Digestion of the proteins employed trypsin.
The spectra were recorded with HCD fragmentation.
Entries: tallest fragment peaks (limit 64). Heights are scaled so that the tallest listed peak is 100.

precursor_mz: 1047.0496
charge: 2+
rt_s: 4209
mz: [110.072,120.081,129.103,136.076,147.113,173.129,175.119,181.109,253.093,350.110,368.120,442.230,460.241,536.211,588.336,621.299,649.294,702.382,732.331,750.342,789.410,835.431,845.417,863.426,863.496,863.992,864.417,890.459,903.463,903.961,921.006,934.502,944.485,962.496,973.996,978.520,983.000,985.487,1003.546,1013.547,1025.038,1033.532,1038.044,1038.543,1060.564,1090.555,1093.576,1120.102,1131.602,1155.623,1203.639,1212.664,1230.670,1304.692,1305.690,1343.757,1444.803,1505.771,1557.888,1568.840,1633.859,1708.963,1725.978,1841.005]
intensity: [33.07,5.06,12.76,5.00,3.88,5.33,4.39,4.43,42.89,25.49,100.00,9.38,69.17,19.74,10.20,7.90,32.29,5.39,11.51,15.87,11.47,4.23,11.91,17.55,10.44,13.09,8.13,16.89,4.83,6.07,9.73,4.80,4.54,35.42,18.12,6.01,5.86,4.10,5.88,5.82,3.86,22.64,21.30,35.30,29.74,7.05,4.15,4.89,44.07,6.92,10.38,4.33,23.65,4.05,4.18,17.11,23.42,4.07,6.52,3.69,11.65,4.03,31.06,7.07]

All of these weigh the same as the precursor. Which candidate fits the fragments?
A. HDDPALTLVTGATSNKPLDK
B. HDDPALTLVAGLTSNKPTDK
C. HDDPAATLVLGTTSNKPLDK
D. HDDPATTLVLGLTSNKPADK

Option B, HDDPALTLVAGLTSNKPTDK.

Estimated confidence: high
Ion assignments:
110.072,imm. H
129.103,y1-H2O
147.113,y1
253.093,b2
350.110,b3-H2O
368.120,b3
442.230,y4-H2O
460.241,y4
536.211,b5
588.336,y5
621.299,a6
649.294,b6
702.382,y6
732.331,b7-H2O
750.342,b7
789.410,y7
835.431,a8
845.417,b8-H2O
863.426,b8
863.496,y17++
863.992,y17++ iso1
890.459,y8
921.006,y18++
934.502,a9
944.485,b9-H2O
962.496,b9
973.996,b19++
978.520,y19++
1003.546,y9
1033.532,b10
1038.044,precursor-H2O++
1038.543,precursor-NH3++
1060.564,y10
1090.555,b11
1131.602,y11
1203.639,b12
1212.664,y12-H2O
1230.670,y12
1304.692,b13
1305.690,b13 iso1
1343.757,y13
1444.803,y14
1505.771,b15
1557.888,y15
1633.859,b16
1708.963,y17-NH3
1725.978,y17
1841.005,y18